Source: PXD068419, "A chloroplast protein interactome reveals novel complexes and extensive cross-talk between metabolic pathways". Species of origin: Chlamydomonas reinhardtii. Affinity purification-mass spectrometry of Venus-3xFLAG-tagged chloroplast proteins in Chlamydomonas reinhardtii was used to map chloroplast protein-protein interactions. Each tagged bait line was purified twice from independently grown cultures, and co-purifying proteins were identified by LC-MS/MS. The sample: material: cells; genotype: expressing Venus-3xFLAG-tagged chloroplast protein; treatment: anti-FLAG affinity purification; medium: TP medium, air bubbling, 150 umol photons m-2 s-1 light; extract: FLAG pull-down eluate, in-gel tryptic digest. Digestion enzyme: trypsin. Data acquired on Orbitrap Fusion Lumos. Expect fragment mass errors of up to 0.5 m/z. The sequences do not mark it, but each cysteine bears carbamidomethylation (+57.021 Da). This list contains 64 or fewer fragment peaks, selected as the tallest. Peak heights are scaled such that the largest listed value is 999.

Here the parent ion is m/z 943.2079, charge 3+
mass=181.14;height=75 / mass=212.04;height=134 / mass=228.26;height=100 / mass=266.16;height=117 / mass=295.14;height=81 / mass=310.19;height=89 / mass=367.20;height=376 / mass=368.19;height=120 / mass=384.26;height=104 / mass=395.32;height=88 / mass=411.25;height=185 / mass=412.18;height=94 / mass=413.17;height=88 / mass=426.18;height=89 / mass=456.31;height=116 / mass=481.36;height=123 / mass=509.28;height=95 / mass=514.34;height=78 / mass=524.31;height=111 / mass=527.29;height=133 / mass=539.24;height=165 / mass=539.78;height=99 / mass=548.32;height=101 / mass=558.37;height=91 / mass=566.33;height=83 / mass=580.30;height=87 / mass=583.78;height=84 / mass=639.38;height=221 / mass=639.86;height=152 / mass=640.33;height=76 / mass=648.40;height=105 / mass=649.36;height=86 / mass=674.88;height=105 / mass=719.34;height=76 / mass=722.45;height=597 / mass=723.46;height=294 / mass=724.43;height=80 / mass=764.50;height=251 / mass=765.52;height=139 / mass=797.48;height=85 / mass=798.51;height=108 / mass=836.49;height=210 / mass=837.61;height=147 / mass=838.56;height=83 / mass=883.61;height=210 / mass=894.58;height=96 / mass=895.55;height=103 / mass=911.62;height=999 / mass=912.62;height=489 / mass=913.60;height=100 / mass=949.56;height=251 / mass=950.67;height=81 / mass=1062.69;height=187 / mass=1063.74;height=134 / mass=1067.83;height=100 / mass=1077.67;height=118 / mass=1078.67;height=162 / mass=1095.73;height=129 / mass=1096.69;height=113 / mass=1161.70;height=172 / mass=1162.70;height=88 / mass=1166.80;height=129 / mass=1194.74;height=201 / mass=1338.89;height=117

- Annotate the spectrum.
  - b2, 212.04
- y2, 310.19
- y3, 411.25
- b8(2+), 456.31
- b4, 481.36
- y4, 524.31
- b10(2+), 548.32
- b12(2+), 648.40
- b13-H2O(2+), 674.88
- b14(2+), 719.34
- y6, 722.45
- y6 iso1, 723.46
- b7, 764.50
- b7 iso1, 765.52
- b16(2+), 798.51
- y7, 836.49
- b18(2+) or a8, 883.61
- b8-NH3, 894.58
- b8, 911.62
- b8 iso1, 912.62
- y8, 949.56
- y8 iso1, 950.67
- y9, 1062.69
- y9 iso1, 1063.74
- b10-H2O, 1077.67
- b10-NH3, 1078.67
- b10, 1095.73
- b10 iso1, 1096.69
- y10, 1161.70
- y10 iso1, 1162.70
- b11, 1194.74

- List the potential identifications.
  NPIRLGLFPSVTAAGTAVLLNPTLTYK
Estimated probability: 99%